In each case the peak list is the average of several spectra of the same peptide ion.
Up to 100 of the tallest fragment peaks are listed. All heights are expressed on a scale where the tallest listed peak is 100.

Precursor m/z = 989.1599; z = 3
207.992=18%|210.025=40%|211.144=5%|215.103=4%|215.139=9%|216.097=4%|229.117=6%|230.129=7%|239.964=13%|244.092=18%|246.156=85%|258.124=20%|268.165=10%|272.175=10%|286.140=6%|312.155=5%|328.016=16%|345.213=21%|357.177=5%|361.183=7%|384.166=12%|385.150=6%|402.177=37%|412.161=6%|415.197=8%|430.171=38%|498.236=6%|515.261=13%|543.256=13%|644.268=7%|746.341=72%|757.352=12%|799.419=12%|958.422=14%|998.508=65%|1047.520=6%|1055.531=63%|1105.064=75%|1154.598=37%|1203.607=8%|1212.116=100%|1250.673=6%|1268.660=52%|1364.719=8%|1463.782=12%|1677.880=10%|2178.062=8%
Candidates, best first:
#1 GDAWIDVVNPATEAVISRIPDGQAEDAR [very likely, 90%]
Molecular formula: C127H201N37O45 | Explained intensity: 77% | Source protein: Lactaldehyde dehydrogenase (aldA, P25553) | Stretches of unproven order: G1-A3, P10-E13, A14-I19, P20-D21, G22-E25, A27-R28
Fragment ions:
mz,ion
246.156,y2
361.183,y3
746.341,y7
958.422,y9
799.419,y15^2
998.508,y19^2
1055.531,y20^2
1105.064,y21^2
1154.598,y22^2
1212.116,y23^2
1268.660,y24^2
244.092,b3
430.171,b4
543.256,b5
757.352,b7
1203.607,y23-NH3^2
412.161,b4-H2O
216.097,a3
402.177,a4
515.261,a5
211.144,int. IP
215.103,int. DV
229.117,int. ID
230.129,int. AW-CO
258.124,int. AW
415.197,int. WID

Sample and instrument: The origin of the sample is Escherichia coli. Fragmentation = HCD.